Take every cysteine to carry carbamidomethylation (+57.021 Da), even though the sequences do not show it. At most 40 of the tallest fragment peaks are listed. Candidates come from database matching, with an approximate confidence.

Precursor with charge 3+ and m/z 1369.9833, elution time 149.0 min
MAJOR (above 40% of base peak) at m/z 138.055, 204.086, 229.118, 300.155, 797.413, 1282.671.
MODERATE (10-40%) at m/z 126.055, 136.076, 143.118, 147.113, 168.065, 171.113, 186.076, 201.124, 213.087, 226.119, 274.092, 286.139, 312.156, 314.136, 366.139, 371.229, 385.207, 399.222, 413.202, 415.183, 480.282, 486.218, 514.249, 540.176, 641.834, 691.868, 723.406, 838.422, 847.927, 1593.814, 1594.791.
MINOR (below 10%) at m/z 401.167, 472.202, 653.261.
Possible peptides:
* VEAVDADCSPQFSQICSYEIITPDVPFTVDKDGYIK at M+1 | 0.90
Mods: only the fixed ones; Calculated monoisotopic mass: 4105.9177 Da; Matched intensity: 71%; Cleavages seen: 11 of 35; Organism: Homo sapiens; Precursor neutral mass: 4106.928 Da (M+1 peak); Order taken from the database: V1-E2, A6-I21, P23-V25, P26-V29, K31-D32, G33-I35
Peak identities: 136.076 (imm. Y), 143.118 (int AV-CO), 147.113 (y1), 171.113 (int AV), 201.124 (a2), 213.087 (int PD), 226.119 (int PQ), 229.118 (b2), 286.139 (int AVD), 300.155 (b3), 312.156 (int PDV), 314.136 (int TPD), 371.229 (a4), 399.222 (b4), 401.167 (int VDAD), 413.202 (int TPDV), 415.183 (int EAVD), 480.282 (y4), 514.249 (b5), 540.176 (int CSYE), 641.834 (y11++), 723.406 (y6), 797.413 (y14++), 838.422 (y7), 847.927 (y15++), 1282.671 (y11), 1593.814 (y14)

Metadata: The sample was prepared from Homo sapiens. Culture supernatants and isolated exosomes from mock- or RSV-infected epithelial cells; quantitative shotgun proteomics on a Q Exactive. The protease here was trypsin. Fragmentation mode: HCD.